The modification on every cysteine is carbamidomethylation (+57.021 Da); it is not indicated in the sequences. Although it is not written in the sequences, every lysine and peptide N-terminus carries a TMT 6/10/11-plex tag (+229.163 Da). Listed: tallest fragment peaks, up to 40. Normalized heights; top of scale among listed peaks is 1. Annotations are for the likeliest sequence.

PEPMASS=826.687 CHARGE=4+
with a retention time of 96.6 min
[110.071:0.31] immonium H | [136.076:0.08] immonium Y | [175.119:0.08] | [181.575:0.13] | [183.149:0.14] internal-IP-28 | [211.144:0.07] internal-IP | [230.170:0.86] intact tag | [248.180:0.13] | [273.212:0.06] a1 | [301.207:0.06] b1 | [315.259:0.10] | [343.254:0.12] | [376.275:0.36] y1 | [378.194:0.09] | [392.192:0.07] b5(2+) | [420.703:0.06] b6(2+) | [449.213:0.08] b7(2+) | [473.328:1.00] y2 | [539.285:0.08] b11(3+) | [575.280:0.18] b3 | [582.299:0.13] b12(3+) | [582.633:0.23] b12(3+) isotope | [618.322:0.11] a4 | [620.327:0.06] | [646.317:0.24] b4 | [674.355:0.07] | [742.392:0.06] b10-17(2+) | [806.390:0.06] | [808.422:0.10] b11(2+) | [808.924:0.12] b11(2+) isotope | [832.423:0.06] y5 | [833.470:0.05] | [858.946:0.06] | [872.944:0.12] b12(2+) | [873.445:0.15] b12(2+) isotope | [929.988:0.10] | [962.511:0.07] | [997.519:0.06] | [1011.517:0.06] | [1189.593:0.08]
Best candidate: ACNAHGGVFKDEIYIPLQDEDPK
Confidence in the match: 99%
Mods: only the fixed ones | Calculated mass: 3302.7214 Da | Explained intensity: 78% | Bond coverage: 11 of 22 | Taxon: Mus musculus

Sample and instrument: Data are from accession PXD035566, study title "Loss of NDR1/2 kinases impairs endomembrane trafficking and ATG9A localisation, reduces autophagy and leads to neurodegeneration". The biological material was derived from Mus musculus. The sample: strain: C57BL/6J background; material: hippocampus; time: postnatal day 20; extract: total proteome (phospho-enrichment flow-through), high-pH reversed-phase fraction; tmt mix: 5 control and 5 Ndr1/2 double knockout hippocampi; fraction: high-pH fraction 4. The digestion used trypsin. Instrument: Orbitrap Eclipse, HCD.